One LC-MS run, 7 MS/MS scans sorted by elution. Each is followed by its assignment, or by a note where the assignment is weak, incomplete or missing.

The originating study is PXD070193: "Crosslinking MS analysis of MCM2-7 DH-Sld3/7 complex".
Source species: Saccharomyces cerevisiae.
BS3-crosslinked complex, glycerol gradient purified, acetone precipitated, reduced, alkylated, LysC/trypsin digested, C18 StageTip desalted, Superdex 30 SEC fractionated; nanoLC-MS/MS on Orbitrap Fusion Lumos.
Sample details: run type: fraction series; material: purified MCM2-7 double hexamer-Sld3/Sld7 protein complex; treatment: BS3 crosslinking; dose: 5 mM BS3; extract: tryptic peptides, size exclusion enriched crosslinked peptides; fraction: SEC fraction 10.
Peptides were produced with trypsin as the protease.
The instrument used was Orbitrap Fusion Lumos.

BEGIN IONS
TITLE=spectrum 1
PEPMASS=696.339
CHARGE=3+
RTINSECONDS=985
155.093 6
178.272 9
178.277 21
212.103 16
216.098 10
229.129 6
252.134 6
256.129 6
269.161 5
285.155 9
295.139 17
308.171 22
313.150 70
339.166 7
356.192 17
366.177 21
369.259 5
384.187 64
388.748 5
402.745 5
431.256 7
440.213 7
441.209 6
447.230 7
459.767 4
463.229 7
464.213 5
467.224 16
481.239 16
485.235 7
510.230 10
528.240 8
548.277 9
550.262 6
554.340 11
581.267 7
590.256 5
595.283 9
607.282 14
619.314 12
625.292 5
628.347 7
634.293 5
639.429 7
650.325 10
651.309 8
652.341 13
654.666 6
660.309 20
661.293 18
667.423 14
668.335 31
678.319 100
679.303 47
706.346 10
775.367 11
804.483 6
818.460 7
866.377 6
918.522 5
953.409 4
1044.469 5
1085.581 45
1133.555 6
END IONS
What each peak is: no ion series assigned
Candidate peptides: unidentified

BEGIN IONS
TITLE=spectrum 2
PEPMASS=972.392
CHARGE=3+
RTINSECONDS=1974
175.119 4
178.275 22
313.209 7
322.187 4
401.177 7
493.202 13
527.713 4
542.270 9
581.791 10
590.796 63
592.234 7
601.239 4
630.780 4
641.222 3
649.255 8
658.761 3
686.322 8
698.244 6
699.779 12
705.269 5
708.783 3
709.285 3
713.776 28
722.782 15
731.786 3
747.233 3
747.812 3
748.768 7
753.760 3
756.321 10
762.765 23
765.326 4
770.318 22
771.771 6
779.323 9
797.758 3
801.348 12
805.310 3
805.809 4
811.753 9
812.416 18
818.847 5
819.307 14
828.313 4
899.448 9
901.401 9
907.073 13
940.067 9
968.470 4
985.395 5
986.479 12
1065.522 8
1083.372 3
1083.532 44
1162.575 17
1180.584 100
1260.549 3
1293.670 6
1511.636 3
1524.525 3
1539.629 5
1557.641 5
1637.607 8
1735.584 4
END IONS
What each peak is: 175.119 is y1 +R; 322.187 is y2 +F; 812.416 is y6; 899.448 is y7 +S; 986.479 is y8 +S; 1083.532 is y9 +P; 542.270 is y9^2; 1180.584 is y10 +P; 590.796 is y10^2; 1293.670 is y11 +L; 313.209 is b2 +RR; 686.322 is b5 +EED; 801.348 is b6 +D; 401.177 is b6^2; 1083.372 is b8 +S(ph)D; 747.233 is b11^2 +S(ph)EN; 811.753 is b12^2 +E; 1735.584 is b13 +L; 968.470 is y8-H2O; 1065.522 is y9-H2O; 1162.575 is y10-H2O; 581.791 is y10-H2O^2; 985.395 is b8-H3PO4; 493.202 is b8-H3PO4^2; 641.222 is b10-H3PO4^2; 698.244 is b11-H3PO4^2; 1524.525 is b12-H3PO4; 762.765 is b12-H3PO4^2; 1637.607 is b13-H3PO4; 819.307 is b13-H3PO4^2
Candidate peptides: {"RREEDDS(ph)DS(ph)ENELPPSSPQQHFR": "very high"}
Mods: phosphorylation on S7 and phosphorylation on S9
Formula: C112H173N37O51P2
Calculated monoisotopic mass: 2914.1556 Da
Protein: DNA replication licensing factor MCM2 (MCM2, P29469)
Taxon: Saccharomyces cerevisiae

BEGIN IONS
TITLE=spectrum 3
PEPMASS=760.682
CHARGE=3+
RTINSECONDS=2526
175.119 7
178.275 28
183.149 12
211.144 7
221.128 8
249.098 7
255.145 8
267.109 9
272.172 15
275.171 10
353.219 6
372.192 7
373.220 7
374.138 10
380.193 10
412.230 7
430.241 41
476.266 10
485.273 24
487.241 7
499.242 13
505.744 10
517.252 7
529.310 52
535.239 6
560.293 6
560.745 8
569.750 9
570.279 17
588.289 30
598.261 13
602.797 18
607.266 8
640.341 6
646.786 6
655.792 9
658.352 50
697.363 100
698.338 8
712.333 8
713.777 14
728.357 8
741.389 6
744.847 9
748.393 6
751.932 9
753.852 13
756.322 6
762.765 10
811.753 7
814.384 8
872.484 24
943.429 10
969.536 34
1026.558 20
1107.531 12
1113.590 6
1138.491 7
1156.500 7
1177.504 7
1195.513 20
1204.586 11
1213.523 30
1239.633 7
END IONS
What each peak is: 175.119 is y1 +R; 272.172 is y2 +P; 373.220 is y3 +T; 430.241 is y4 +G; 529.310 is y5 +V; 658.352 is y6 +E; 872.484 is y8 +LT; 969.536 is y9 +P; 485.273 is y9^2; 1026.558 is y10 +G; 1113.590 is y11 +S; 267.109 is b2 +EH; 380.193 is b3 +L; 517.252 is b4 +H; 588.289 is b5 +A; 814.384 is b7 +PE; 943.429 is b8 +E; 255.145 is y2-NH3; 412.230 is y4-H2O; 640.341 is y6-H2O; 741.389 is y7-H2O; 476.266 is y9-H2O^2; 1239.633 is y13-H3PO4; 249.098 is b2-H2O; 499.242 is b4-H2O; 570.279 is b5-H2O; 535.239 is b10-H3PO4^2; 1156.500 is b11-H3PO4; 1213.523 is b12-H3PO4; 607.266 is b12-H3PO4^2; 655.792 is b13-H3PO4^2; 712.333 is b14-H3PO4^2; 560.293 is a5; 183.149 is PL-CO internal; 211.144 is PL internal
Candidate peptides: {"EHLHAPEEGS(ph)SGPLTEVGTPR": "high"}
Mods: phosphorylation on S10
Formula: C93H147N28O37P
Calculated monoisotopic mass: 2279.0220 Da
Protein: DNA replication licensing factor MCM3 (MCM3, P24279)
Taxon: Saccharomyces cerevisiae

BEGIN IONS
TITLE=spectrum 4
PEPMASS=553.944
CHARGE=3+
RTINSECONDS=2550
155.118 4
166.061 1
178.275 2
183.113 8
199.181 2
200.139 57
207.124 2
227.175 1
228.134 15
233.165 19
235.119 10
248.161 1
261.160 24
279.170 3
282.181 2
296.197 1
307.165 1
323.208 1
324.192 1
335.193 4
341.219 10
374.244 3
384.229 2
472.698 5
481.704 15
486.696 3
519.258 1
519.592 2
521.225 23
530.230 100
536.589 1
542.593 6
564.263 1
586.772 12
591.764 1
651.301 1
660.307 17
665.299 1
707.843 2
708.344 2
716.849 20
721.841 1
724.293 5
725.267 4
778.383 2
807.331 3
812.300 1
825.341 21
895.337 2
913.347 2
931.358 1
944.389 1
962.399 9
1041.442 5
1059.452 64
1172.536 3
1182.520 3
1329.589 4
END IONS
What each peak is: 248.161 is y2 +TK; 335.193 is y3 +S; 564.263 is y5 +ND; 724.293 is y6 +C(cam); 825.341 is y7 +T; 962.399 is y8 +H; 481.704 is y8^2; 1059.452 is y9 +P; 530.230 is y9^2; 1172.536 is y10 +I; 586.772 is y10^2; 660.307 is y11^2 +F; 716.849 is y12^2 +I; 228.134 is b2 +NL; 341.219 is b3 +I; 807.331 is y7-H2O; 944.389 is y8-H2O; 472.698 is y8-H2O^2; 1041.442 is y9-H2O; 521.225 is y9-H2O^2; 651.301 is y11-H2O^2; 707.843 is y12-H2O^2; 323.208 is b3-H2O; 324.192 is b3-NH3; 200.139 is a2; 199.181 is LI-CO internal; 207.124 is PH-CO internal; 227.175 is LI internal; 233.165 is IF-CO internal; 235.119 is PH internal; 261.160 is IF internal; 374.244 is LIF internal; 725.267 is PHTC(cam)ND internal; 708.344 is y12-H2O^2+i
Candidate peptides: {"NLIFIPHTC(cam)NDSTK": "very high"}
Mods: carbamidomethylation on C9
Formula: C72H114N20O23S
Calculated monoisotopic mass: 1658.8086 Da
Protein: DDK kinase regulatory subunit DBF4 (DBF4, P32325)
Taxon: Saccharomyces cerevisiae

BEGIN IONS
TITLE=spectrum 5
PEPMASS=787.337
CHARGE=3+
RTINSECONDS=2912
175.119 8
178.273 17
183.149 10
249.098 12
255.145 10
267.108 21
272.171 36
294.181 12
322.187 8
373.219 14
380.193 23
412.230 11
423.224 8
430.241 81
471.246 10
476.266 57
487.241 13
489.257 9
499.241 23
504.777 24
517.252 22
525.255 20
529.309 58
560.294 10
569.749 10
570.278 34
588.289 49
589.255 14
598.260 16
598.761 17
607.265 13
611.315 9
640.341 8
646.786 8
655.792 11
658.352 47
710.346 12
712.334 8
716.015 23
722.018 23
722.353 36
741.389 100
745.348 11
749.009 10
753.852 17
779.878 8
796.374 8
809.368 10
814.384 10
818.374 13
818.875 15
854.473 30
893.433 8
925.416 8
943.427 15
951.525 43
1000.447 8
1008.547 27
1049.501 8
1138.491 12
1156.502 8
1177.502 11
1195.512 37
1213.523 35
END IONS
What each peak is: 175.119 is y1 +R; 272.171 is y2 +P; 373.219 is y3 +T; 430.241 is y4 +G; 529.309 is y5 +V; 658.352 is y6 +E; 1049.501 is y9 +PLT(ph); 525.255 is y9^2; 267.108 is b2 +EH; 380.193 is b3 +L; 517.252 is b4 +H; 588.289 is b5 +A; 814.384 is b7 +PE; 943.427 is b8 +E; 1000.447 is b9 +G; 255.145 is y2-NH3; 412.230 is y4-H2O; 640.341 is y6-H2O; 741.389 is y7-H3PO4; 854.473 is y8-H3PO4; 951.525 is y9-H3PO4; 476.266 is y9-H3PO4^2; 1008.547 is y10-H3PO4; 504.777 is y10-H3PO4^2; 249.098 is b2-H2O; 499.241 is b4-H2O; 570.278 is b5-H2O; 796.374 is b7-H2O; 925.416 is b8-H2O; 1156.502 is b11-H3PO4; 1213.523 is b12-H3PO4; 607.265 is b12-H3PO4^2; 655.792 is b13-H3PO4^2; 712.334 is b14-H3PO4^2; 489.257 is a4; 560.294 is a5; 322.187 is LHA internal
Candidate peptides: {"EHLHAPEEGSS(ph)GPLT(ph)EVGTPR": "low", "EHLHAPEEGS(ph)SGPLT(ph)EVGTPR": "low"}
The peaks do not settle the modification site.
Protein: DNA replication licensing factor MCM3 (MCM3, P24279)
Taxon: Saccharomyces cerevisiae

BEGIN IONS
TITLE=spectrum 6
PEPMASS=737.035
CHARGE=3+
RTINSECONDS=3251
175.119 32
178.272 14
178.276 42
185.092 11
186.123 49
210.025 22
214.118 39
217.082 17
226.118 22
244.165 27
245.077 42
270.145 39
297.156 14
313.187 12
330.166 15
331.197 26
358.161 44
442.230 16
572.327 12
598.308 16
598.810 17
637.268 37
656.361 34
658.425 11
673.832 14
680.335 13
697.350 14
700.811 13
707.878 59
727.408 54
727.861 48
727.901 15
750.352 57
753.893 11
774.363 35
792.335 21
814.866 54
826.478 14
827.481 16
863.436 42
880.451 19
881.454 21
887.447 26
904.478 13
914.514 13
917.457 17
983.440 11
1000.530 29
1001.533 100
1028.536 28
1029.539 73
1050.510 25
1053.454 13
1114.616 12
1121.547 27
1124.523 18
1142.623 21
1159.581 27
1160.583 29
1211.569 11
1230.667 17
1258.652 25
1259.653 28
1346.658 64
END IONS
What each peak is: 175.119 is y1 +R; 774.363 is y6; 887.447 is y7 +I; 1050.510 is y8 +Y; 1121.547 is y9 +A; 1346.658 is y11 +PQ; 673.832 is y11^2; 637.268 is b5; 750.352 is b6 +L; 863.436 is b7 +I; 1159.581 is b10 +PQA; 297.156 is PQA internal; 1160.583 is b10+i
Candidate peptides: {"(ac)-SHQNQLIPQAYISNFHNR": "high"}
Mods: acetylation on the N-terminus
Formula: C97H145N31O29
Calculated monoisotopic mass: 2208.0824 Da
Protein: Chromatin structure-remodeling complex subunit SFH1 (SFH1, Q06168)
Taxon: Saccharomyces cerevisiae

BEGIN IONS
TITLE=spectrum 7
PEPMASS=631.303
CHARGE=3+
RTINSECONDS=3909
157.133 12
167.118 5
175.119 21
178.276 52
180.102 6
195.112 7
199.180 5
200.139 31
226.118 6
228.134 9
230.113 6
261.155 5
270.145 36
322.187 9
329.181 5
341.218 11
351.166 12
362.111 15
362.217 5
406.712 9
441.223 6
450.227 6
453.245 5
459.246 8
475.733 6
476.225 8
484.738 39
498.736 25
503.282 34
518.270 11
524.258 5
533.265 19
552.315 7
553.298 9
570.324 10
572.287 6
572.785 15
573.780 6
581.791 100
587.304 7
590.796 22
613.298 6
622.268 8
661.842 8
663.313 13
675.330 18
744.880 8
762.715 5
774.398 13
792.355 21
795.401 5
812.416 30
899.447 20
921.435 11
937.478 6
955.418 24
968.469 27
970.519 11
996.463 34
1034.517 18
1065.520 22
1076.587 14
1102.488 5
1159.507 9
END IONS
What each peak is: 261.155 is y2 +NK; 663.313 is y5 +EC(cam)L; 792.355 is y6 +E; 955.418 is y7 +Y; 1102.488 is y8 +F; 1159.507 is y9 +G; 570.324 is b5; 937.478 is b8 +YGF; 453.245 is b4-H2O; 552.315 is b5-H2O; 553.298 is b5-NH3
Candidate peptides: {"QITQVYGFYEEC(cam)LNK": "high"}
Mods: carbamidomethylation on C12
Formula: C85H126N20O27S
Calculated monoisotopic mass: 1890.8822 Da
Protein: Serine/threonine-protein phosphatase PP1-1 (SIT4, P20604)
Taxon: Saccharomyces cerevisiae